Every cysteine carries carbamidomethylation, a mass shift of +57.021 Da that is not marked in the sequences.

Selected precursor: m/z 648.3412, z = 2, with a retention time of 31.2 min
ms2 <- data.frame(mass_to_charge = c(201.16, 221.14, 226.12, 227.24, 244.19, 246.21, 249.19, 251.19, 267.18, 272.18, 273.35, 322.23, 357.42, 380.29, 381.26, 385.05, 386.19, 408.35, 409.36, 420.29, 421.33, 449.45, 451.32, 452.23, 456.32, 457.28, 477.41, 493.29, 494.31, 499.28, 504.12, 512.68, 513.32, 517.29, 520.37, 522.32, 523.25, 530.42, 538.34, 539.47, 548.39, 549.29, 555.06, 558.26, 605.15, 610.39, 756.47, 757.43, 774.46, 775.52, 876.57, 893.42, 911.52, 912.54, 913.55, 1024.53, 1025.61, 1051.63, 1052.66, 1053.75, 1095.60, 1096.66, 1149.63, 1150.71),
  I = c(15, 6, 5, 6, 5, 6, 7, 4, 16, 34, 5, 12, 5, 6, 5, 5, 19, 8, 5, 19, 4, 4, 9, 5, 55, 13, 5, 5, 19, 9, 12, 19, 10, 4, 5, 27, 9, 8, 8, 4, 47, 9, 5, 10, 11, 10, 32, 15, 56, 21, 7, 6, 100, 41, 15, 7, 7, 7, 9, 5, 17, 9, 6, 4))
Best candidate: SIAIHEPQCLK - good, 95% or SIAIHPEQCLK - speculative, 5%
Two adjacent residues could be the other way round.
Theoretical neutral mass: 1294.6704 Da; Error: -1.9 ppm; Bond coverage: 8 of 10; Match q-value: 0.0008; Neutral mass: 1294.668 Da
What each peak is, assuming the first: 201.16 (b2), 244.19 (a3), 272.18 (b3), 357.42 (a4), 420.29 (y3), 421.33 (y3 isotope), 456.32 (y7++), 494.31 (a5), 522.32 (b5), 523.25 (b5 isotope), 548.39 (y4), 549.29 (y4 isotope), 605.15 (y10++), 774.46 (y6), 775.52 (y6 isotope), 876.57 (b8), 893.42 (y7-H2O), 911.52 (y7), 912.54 (y7 isotope), 1024.53 (y8), 1095.60 (y9), 1096.66 (y9 isotope), 1149.63 (b10), 1150.71 (b10 isotope)

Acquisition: Sample from Sus scrofa domesticus. The sample: strain: Pietrain; material: epididymal spermatozoa; health: mature fertile; fraction: gel band 18; extract: SDS extraction, SDS-PAGE in-gel tryptic digest. The digest was prepared with trypsin. Acquisition details: instrument LTQ Orbitrap Velos, fragmentation CID. Low-resolution MS/MS; allow 0.5 m/z on fragment masses.